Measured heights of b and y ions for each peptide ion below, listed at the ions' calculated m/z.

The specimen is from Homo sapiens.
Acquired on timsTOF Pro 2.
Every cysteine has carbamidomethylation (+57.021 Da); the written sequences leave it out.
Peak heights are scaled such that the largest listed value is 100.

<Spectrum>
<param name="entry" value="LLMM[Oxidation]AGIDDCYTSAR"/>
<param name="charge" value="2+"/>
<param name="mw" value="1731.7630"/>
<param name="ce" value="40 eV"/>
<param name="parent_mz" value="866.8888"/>
<mz>505.2513 1157.4891 333.1881 434.2358 757.3298 576.2884 633.3099 358.2159 746.3939 872.3567 987.3837 1228.5262 1299.5417 1375.5616 1100.4677 1136.4785 1506.6022</mz>
<intensity>100 99 80 74 69 68 65 63 58 57 52 49 45 38 38 30 24</intensity>
<ion>"b_4" "y_10" "y_3" "y_4" "y_6" "b_5" "b_6" "b_3" "b_7" "y_7" "y_8" "y_11" "b_11" "y_12" "y_9" "b_10" "y_13"</ion>
</Spectrum>

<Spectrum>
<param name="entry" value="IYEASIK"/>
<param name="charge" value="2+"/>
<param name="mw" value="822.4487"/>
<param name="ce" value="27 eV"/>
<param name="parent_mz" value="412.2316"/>
<mz>710.3719 547.3086 418.2660 406.1973 564.2664 277.1547</mz>
<intensity>100 78 42 38 28 8</intensity>
<ion>"y_6" "y_5" "y_4" "b_3" "b_5" "b_2"</ion>
</Spectrum>

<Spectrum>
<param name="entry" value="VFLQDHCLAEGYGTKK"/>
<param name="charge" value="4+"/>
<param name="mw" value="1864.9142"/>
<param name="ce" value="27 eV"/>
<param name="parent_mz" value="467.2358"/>
<mz>563.7817 653.3617 745.8403 689.8246 753.8539 427.2243 717.3295 433.2769 603.3137 1126.5562 596.3402 853.4414 782.4043 632.3112</mz>
<intensity>100 87 80 78 74 69 59 59 58 51 50 37 35 23</intensity>
<ion>"y_10++" "y_6" "b_13++" "y_12++" "y_13++" "y_8++" "b_12++" "y_4" "b_5" "y_10" "y_5" "y_8" "y_7" "y_11++"</ion>
</Spectrum>

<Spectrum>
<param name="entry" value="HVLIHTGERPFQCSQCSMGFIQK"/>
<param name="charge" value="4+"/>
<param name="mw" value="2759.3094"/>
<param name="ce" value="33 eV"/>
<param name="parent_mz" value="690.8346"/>
<mz>463.3027 970.4485 1080.9849 522.2909 810.4178 485.7279 592.3453 275.1714 1113.5037 350.2187 535.3239 723.3858 895.9414 788.3961 1098.5071 388.2554 644.3515 1019.4727 1185.5391 708.3807</mz>
<intensity>100 65 64 63 58 57 56 53 51 51 50 46 44 42 41 35 24 21 21 15</intensity>
<ion>"b_4" "y_8" "y_18++" "b_9++" "y_7" "y_8++" "y_5" "y_2" "b_19++" "b_3" "y_4" "y_6" "b_15++" "b_13++" "y_9" "y_3" "b_11++" "b_17++" "y_10" "b_12++"</ion>
</Spectrum>